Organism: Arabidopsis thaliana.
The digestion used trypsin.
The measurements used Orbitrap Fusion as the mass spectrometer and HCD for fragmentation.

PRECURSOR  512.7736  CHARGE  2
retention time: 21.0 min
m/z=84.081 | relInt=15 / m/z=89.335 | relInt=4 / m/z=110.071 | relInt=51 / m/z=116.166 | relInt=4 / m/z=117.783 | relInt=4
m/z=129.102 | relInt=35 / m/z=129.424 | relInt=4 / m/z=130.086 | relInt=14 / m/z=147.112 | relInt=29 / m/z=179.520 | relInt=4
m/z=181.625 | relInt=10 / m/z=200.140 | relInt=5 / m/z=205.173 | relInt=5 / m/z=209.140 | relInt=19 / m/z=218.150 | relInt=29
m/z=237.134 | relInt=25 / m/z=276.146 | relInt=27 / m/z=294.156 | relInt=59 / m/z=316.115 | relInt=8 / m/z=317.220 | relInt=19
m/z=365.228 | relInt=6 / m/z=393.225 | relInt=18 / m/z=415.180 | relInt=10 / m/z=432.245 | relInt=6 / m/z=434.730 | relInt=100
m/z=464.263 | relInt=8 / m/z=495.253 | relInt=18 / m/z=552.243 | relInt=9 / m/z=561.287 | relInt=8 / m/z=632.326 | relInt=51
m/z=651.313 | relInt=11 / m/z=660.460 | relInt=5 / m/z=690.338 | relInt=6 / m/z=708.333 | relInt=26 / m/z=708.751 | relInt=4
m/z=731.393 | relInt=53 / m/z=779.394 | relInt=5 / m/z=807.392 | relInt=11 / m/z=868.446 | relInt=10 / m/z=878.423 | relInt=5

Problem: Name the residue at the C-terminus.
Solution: Lysine (K).

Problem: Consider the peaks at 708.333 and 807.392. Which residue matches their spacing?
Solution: They sit 99.059 apart, and that matches valine (V) (residue mass 99.068).

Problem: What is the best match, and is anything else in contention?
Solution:
1. GVHVAEDVAK (prob. 99%)

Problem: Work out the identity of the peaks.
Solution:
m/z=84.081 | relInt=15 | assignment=imm(K-NH3) / m/z=89.335 | relInt=4 | assignment=? / m/z=110.071 | relInt=51 | assignment=imm(H) / m/z=116.166 | relInt=4 | assignment=? / m/z=117.783 | relInt=4 | assignment=?
m/z=129.102 | relInt=35 | assignment=a2+ / m/z=129.424 | relInt=4 | assignment=? / m/z=130.086 | relInt=14 | assignment=y1-NH3+ / m/z=147.112 | relInt=29 | assignment=y1+ / m/z=179.520 | relInt=4 | assignment=?
m/z=181.625 | relInt=10 | assignment=? / m/z=200.140 | relInt=5 | assignment=y2-H2O+ / m/z=205.173 | relInt=5 | assignment=? / m/z=209.140 | relInt=19 | assignment=internal VH-CO / m/z=218.150 | relInt=29 | assignment=y2+
m/z=237.134 | relInt=25 | assignment=internal VH / m/z=276.146 | relInt=27 | assignment=b3-H2O+ / m/z=294.156 | relInt=59 | assignment=b3+ / m/z=316.115 | relInt=8 | assignment=internal AED / m/z=317.220 | relInt=19 | assignment=y3+
m/z=365.228 | relInt=6 | assignment=a4+ / m/z=393.225 | relInt=18 | assignment=b4+ / m/z=415.180 | relInt=10 | assignment=internal VAED / m/z=432.245 | relInt=6 | assignment=y4+ / m/z=434.730 | relInt=100 | assignment=y8++
m/z=464.263 | relInt=8 | assignment=b5+ / m/z=495.253 | relInt=18 | assignment=? / m/z=552.243 | relInt=9 | assignment=? / m/z=561.287 | relInt=8 | assignment=y5+ / m/z=632.326 | relInt=51 | assignment=y6+
m/z=651.313 | relInt=11 | assignment=? / m/z=660.460 | relInt=5 | assignment=? / m/z=690.338 | relInt=6 | assignment=? / m/z=708.333 | relInt=26 | assignment=b7+ / m/z=708.751 | relInt=4 | assignment=?
m/z=731.393 | relInt=53 | assignment=y7+ / m/z=779.394 | relInt=5 | assignment=? / m/z=807.392 | relInt=11 | assignment=b8+ / m/z=868.446 | relInt=10 | assignment=y8+ / m/z=878.423 | relInt=5 | assignment=?